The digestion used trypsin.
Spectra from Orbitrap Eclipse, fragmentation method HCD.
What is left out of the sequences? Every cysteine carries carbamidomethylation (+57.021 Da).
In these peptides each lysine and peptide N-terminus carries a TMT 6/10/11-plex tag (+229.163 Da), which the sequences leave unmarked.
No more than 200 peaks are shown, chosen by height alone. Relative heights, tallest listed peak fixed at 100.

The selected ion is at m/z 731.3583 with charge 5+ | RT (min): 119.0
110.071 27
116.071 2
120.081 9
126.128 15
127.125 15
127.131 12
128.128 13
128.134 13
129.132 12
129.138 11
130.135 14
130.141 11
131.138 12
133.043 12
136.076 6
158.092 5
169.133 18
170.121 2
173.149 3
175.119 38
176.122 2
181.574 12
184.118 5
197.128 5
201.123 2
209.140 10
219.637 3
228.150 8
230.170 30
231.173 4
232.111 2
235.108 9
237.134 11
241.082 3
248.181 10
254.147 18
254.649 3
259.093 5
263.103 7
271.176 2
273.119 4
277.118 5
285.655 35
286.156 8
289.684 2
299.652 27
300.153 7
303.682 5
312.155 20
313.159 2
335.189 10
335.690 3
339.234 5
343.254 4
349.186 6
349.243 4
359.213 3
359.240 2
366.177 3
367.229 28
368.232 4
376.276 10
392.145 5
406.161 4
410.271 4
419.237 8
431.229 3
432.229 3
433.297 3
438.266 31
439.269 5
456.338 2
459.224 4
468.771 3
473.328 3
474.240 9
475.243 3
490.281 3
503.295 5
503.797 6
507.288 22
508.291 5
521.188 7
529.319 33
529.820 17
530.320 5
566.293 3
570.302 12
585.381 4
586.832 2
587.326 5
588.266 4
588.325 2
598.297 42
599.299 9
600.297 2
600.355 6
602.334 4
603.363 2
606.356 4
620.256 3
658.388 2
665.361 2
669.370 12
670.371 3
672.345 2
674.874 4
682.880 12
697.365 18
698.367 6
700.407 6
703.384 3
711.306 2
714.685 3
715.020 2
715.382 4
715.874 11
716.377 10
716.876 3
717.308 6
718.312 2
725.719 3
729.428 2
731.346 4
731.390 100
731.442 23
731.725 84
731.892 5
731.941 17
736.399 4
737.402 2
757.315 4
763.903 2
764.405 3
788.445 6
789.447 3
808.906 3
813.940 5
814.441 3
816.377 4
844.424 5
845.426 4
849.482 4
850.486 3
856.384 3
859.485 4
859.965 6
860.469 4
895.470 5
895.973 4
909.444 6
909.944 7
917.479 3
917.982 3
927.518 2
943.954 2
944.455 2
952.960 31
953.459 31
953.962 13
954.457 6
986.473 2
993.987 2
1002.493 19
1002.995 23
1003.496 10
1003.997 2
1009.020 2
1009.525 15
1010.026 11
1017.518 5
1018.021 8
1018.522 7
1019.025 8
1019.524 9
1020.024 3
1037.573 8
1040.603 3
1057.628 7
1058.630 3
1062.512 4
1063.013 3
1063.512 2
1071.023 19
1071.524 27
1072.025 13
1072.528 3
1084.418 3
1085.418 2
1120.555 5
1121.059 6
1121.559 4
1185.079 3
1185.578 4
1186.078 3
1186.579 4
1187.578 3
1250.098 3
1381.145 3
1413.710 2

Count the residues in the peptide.
It contains 30 residues.

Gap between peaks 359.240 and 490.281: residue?
Gap: 131.041 | Match: methionine (M) | Residue mass: 131.040

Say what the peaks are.
m/z 110.071: immonium H
m/z 120.081: immonium F
m/z 126.128: tag reporter
m/z 127.125: tag reporter
m/z 127.131: tag reporter
m/z 128.128: tag reporter
m/z 128.134: tag reporter
m/z 129.132: tag reporter
m/z 129.138: tag reporter
m/z 130.135: tag reporter
m/z 130.141: tag reporter
m/z 131.138: tag reporter
m/z 133.043: immonium C(cam)
m/z 158.092: y1-NH3
m/z 169.133: internal-VP-CO
m/z 175.119: y1
m/z 176.122: y1 iso1
m/z 184.118: b1 2+
m/z 197.128: internal-VP
m/z 209.140: internal-VH-CO
m/z 219.637: b2 2+
m/z 230.170: cleaved tag
m/z 231.173: cleaved tag iso1
m/z 235.108: internal-DF-CO
m/z 237.134: internal-VH
m/z 241.082: internal-EE-H2O
m/z 259.093: internal-EE
m/z 263.103: internal-DF
m/z 271.176: y2-NH3
m/z 273.119: internal-SNA
m/z 277.118: internal-FE
m/z 299.652: b3 2+
m/z 300.153: b3 2+ iso1
m/z 312.155: internal-PVD
m/z 313.159: internal-PVD iso1
m/z 339.234: a1
m/z 349.186: b4 2+
m/z 359.240: y3
m/z 366.177: internal-EVH
m/z 367.229: b1
m/z 368.232: b1 iso1
m/z 392.145: internal-DFE
m/z 406.161: internal-FEE
m/z 410.271: a2
m/z 438.266: b2
m/z 439.269: b2 iso1
m/z 459.224: internal-PVDF
m/z 490.281: y4
m/z 521.188: internal-DFEE
m/z 529.319: y9 2+
m/z 529.820: y9 2+ iso1
m/z 530.320: y9 2+ iso2
m/z 570.302: a3
m/z 586.832: y10 2+
m/z 588.266: internal-PVDFE
m/z 598.297: b3
m/z 599.299: b3 iso1
m/z 600.297: b3 iso2
m/z 603.363: y5
m/z 669.370: a4
m/z 670.371: a4 iso1
m/z 697.365: b4
m/z 698.367: b4 iso1
m/z 715.874: y12 2+
m/z 716.377: y12 2+ iso1
m/z 716.876: y12 2+ iso2
m/z 717.308: internal-PVDFEE
m/z 718.312: internal-PVDFEE iso1
m/z 788.445: y7
m/z 789.447: y7 iso1
m/z 808.906: y14 2+
m/z 909.444: y16 2+
m/z 909.944: y16 2+ iso1
m/z 927.518: y8-NH3
m/z 943.954: y17-H2O 2+
m/z 944.455: y17-H2O 2+ iso1
m/z 952.960: y17 2+
m/z 953.459: y17 2+ iso1
m/z 953.962: y17 2+ iso2
m/z 954.457: y17 2+ iso3
m/z 993.987: y18-NH3 2+
m/z 1002.493: y18 2+
m/z 1002.995: y18 2+ iso1
m/z 1003.496: y18 2+ iso2
m/z 1003.997: y18 2+ iso3
m/z 1040.603: y9-NH3
m/z 1057.628: y9
m/z 1058.630: y9 iso1
m/z 1062.512: y19-NH3 2+
m/z 1063.013: y19-NH3 2+ iso1
m/z 1063.512: y19-NH3 2+ iso2
m/z 1071.023: y19 2+
m/z 1071.524: y19 2+ iso1
m/z 1072.025: y19 2+ iso2
m/z 1072.528: y19 2+ iso3
m/z 1120.555: y20 2+
m/z 1121.059: y20 2+ iso1
m/z 1121.559: y20 2+ iso2
m/z 1185.079: y21 2+
m/z 1185.578: y21 2+ iso1
m/z 1186.078: y21 2+ iso2
m/z 1186.579: y21 2+ iso3
m/z 1413.710: y12-NH3

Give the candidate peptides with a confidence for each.
HACVPVDFEEVHVSSNADEEDIRNAIMAIR
Confidence in the match: near certain, 99%

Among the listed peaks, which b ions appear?
b1, b2, b3 and b4.